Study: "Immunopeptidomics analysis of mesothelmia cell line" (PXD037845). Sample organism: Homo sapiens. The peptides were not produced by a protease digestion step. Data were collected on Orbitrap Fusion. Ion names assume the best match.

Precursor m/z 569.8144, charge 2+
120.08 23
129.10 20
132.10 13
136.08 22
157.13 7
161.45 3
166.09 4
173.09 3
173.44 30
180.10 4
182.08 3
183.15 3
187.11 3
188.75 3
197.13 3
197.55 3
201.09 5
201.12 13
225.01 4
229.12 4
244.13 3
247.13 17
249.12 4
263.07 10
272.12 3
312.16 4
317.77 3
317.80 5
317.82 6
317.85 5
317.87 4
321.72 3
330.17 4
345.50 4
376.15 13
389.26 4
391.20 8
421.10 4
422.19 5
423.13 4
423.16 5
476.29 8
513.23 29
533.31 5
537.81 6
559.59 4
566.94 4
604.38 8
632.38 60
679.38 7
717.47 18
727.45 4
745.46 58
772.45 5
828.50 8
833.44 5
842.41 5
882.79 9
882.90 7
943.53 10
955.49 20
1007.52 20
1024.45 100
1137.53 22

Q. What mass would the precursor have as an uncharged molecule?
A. In daltons, 1137.614, from (m/z − 1.00728) × 2.

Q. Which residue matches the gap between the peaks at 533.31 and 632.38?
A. The step is 99.07; valine (V) has residue mass 99.07 and matches it.

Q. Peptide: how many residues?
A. The peptide is 10 residues long.

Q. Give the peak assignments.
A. y1 132.10 | y2 247.13 | b3 389.26 | b4 476.29 | b5 533.31 | b6 632.38 | b7 745.46 | b9 1007.52 | y2-18 229.12 | y3-64 330.17 | y3-18 376.15 | y8-64 833.44 | b7-18 727.45 | b8-64 828.50 | b9-64 943.53 | a6 604.38 | a7 717.47 | precursor-64^2 537.81 | internal SGV 244.13 | internal FSGV 391.20 | F immonium 120.08

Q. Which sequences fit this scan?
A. {"KLFSGVLM(ox)DL": "99%"}

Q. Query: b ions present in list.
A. b3, b4, b5, b6, b7 and b9.

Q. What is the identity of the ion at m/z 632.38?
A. m/z 632.38 is identified as b6, representing the first 6 residues (KLFSGV), charge 1+.

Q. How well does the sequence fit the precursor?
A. Error +3.4 ppm vs. calculated m/z 569.8125.